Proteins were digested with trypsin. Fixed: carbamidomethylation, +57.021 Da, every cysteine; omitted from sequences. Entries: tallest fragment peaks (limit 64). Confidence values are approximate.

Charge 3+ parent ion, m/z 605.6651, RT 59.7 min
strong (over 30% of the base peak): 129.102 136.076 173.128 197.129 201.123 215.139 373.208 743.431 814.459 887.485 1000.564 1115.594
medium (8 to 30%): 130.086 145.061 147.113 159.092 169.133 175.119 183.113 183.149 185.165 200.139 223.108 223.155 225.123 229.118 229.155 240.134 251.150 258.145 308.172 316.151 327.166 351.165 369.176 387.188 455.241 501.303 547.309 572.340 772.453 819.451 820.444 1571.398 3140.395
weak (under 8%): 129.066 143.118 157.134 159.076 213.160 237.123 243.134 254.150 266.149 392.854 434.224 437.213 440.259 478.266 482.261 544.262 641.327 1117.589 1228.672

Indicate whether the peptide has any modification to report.
Modifications to report: none.

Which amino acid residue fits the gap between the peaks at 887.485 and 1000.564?
The peaks are 113.079 apart, matching leucine or isoleucine (L/I) with residue mass 113.084.

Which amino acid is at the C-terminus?
Lysine [K].

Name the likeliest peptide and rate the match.
- ELGSLSIDLDSLAKPEK | very high

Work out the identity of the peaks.
y(1)-H2O at 129.102, y(1)-NH3 at 130.086, y(1) at 147.113, a(2) at 215.139, b(2)-H2O at 225.123, b(2) at 243.134, y(2)-H2O at 258.145, SID internal at 316.151, b(4)-H2O at 369.176, y(3) at 373.208, b(4) at 387.188, b(5)-H2O at 482.261, y(4) at 501.303, y(5) at 572.340, y(7) at 772.453, y(8) at 887.485, y(9) at 1000.564, y(10) at 1115.594, y(11) at 1228.672

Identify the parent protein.
Epsin 4/enthoprotin, putative (A0A3Q0KN75), residues 546 to 562.

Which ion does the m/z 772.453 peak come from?
The m/z 772.453 peak is y(7), meaning the last 7 residues (SLAKPEK), charge 1+.